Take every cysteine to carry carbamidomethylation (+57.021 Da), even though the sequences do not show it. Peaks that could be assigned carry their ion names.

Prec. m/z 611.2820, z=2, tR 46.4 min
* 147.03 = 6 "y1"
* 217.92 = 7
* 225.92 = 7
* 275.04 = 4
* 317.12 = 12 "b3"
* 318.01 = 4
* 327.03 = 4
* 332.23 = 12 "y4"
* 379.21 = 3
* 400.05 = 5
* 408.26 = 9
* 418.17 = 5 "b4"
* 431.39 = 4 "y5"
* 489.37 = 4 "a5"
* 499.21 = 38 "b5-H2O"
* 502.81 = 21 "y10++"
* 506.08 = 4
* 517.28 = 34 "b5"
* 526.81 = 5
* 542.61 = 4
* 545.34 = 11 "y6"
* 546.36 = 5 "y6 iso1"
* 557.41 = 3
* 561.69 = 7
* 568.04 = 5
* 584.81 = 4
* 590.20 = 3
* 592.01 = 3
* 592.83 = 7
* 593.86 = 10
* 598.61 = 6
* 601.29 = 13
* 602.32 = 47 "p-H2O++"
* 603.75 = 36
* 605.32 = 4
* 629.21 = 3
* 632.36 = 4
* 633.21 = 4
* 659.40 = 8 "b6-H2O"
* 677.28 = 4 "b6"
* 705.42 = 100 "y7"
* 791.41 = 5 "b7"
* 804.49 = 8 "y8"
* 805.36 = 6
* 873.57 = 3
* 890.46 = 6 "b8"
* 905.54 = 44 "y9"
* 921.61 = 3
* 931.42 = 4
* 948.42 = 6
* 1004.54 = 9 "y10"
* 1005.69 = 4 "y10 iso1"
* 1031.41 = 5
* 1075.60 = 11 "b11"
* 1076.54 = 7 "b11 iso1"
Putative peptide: GCVTVCNVGGAK (99%)
Mods: only the fixed ones
Calculated mass: 1220.5642 Da
Precursor mass error: -12.0 ppm
Share of listed intensity explained: 68%
Backbone bonds with an ion: 8 of 11

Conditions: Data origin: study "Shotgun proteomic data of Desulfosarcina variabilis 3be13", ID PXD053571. Taxon: Desulfosarcina variabilis str. Montpellier. Experimental condition: strain: 3be13; material: cell pellet. Proteolysis was carried out with trypsin. Instrument used: Bruker Daltonics amaZon series. Fragment masses are of low resolution, good to about 0.5 m/z.